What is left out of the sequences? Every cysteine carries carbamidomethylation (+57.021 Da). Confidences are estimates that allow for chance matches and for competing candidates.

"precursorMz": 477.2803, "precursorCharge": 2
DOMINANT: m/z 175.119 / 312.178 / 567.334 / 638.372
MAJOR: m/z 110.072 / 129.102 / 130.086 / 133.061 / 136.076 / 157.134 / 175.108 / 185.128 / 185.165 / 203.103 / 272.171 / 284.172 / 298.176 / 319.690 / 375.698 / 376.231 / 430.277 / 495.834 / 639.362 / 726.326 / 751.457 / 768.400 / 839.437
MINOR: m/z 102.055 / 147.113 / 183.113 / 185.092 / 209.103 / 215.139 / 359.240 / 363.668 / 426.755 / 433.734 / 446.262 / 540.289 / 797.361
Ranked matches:
* TTIAHAIAR (prob. 99%)
Elemental formula: C41H72N14O12; Monoisotopic mass: 952.5454 Da; Mass error: +0.7 ppm; Intensity explained: 57%; Cleavages seen: 7 of 8; Protein match: ESX-1 secretion system protein EccCb1 (eccCb1, P9WNB1); Organism: Mycobacterium tuberculosis
Matched peaks: 110.07 = H immonium; 157.13 = internal IA-CO; 175.11 = a2; 175.12 = y1; 185.09 = b2-H2O; 185.13 = internal IA; 203.10 = b2; 209.10 = internal AH; 215.14 = internal TI; 284.17 = y5^2; 298.18 = b3-H2O; 319.69 = y6^2; 359.24 = y3; 376.23 = y7^2; 426.76 = y8^2; 430.28 = y4; 567.33 = y5; 638.37 = y6; 751.46 = y7

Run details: Species in the dataset: Homo sapiens and Mycobacterium tuberculosis H37Rv. Sample details: material: exhaled breath condensate; extract: total protein, trypsin digest. The digesting enzyme was trypsin. Instrument used: Q Exactive HF-X.